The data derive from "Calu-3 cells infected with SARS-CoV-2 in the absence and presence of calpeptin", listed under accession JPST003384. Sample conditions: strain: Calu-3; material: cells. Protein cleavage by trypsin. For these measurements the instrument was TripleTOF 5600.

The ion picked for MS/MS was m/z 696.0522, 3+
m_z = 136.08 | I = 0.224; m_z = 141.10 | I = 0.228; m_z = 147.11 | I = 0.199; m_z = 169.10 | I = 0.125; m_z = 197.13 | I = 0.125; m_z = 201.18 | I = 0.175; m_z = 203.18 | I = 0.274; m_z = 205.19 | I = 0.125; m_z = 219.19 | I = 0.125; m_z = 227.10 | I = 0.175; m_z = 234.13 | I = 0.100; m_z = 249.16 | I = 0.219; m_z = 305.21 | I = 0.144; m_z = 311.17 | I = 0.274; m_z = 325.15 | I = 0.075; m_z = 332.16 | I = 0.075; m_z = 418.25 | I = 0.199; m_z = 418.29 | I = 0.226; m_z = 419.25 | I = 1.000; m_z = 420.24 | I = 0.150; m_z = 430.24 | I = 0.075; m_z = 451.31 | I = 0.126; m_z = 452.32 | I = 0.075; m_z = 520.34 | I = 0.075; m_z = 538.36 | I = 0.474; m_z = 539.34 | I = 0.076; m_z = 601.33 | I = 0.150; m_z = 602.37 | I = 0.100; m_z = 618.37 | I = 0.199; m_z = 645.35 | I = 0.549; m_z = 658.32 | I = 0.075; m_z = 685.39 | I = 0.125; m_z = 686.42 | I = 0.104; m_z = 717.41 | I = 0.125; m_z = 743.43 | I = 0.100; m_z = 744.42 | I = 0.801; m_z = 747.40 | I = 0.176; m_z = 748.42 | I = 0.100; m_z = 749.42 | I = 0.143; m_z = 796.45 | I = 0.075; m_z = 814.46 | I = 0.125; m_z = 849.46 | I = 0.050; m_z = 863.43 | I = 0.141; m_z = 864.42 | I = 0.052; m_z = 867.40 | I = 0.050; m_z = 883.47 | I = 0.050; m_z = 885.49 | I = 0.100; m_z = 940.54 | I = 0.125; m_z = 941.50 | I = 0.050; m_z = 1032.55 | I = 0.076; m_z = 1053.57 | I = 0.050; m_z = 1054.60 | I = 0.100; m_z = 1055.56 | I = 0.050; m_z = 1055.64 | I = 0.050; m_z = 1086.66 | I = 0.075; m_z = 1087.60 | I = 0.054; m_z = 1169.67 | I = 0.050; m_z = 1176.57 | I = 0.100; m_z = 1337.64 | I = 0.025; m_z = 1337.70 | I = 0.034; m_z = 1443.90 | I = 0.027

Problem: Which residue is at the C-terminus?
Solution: Lysine, symbol K.

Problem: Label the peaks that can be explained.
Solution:
311.17 → internal PVN
419.25 → b1
520.34 → y2-H2O
645.35 → b3
658.32 → internal PVNFAE
744.42 → b4
796.45 → y4-H2O
814.46 → y4
885.49 → y5
940.54 → b6
1032.55 → y6
1054.60 → b7

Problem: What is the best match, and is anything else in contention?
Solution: (+304.21)-NPEVPVNFAEFSK(+304.21)
Posterior probability: 0.99
Not ruled out: n/a

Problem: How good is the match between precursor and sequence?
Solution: The theoretical m/z is 696.0525, which gives an error of -0.4 ppm.

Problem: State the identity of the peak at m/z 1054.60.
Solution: m/z 1054.60 corresponds to b7, i.e. the first 7 residues (NPEVPVN), charge 1+.

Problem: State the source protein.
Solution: High mobility group protein B3 (HMGB3, O15347), residues 31 to 43.

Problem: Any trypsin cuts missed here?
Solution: None present.